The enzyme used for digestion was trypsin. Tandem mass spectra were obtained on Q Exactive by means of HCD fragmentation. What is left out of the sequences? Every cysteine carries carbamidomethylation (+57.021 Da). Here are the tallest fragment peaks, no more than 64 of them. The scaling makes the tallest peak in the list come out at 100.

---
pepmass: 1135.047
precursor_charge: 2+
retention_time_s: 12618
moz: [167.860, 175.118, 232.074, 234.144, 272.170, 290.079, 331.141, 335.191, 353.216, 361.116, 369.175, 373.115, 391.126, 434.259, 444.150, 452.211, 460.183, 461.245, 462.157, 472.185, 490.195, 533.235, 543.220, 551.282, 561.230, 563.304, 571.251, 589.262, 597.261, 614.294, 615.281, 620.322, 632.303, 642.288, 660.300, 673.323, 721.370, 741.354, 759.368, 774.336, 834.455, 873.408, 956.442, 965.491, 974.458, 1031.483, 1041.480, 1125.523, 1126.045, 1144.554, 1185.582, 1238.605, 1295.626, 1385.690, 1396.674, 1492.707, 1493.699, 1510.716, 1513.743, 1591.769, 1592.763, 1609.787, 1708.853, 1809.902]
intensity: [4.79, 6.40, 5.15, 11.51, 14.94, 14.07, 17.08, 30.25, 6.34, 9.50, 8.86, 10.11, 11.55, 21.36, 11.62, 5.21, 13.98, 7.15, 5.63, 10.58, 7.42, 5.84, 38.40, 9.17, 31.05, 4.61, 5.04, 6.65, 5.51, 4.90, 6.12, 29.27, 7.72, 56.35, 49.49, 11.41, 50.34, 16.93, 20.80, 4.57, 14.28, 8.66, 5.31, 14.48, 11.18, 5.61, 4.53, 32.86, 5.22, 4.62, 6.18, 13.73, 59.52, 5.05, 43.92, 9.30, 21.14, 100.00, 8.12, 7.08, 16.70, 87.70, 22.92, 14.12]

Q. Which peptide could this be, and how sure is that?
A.
#1 VACETVVNTGLCMITGEVTSK (prob. 0.99)

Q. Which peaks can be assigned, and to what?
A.
1510.716,y14
1609.787,y15
1295.626,y12
642.288,b6-18
721.370,y7
660.300,b6
1396.674,y13
543.220,b5-18
1125.523,y10
561.230,b5
335.191,y3
620.322,y6
1708.853,y16
434.259,y4
1493.699,y14-17
759.368,b7
331.141,b3
741.354,b7-18
1592.763,y15-17
965.491,y9
834.455,y8
1809.902,y17
290.079,internal CE
460.183,b4
1238.605,y11
391.126,internal CET
234.144,y2
974.458,b9
373.115,internal CET-18
361.116,internal ACE
1492.707,y14-18
873.408,b8
632.303,a6
490.195,internal CETV
1591.769,y15-18
533.235,a5
1031.483,b10
956.442,b9-18
1126.045,precursor-18^2
232.074,internal AC
1144.554,b11
563.304,y5
1041.480,y19-17^2

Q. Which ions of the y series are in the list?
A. y2, y3, y4, y5, y6, y7, y8, y9, y10, y11, y12, y13, y14, y15, y16 and y17.

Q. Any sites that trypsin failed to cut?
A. No missed sites.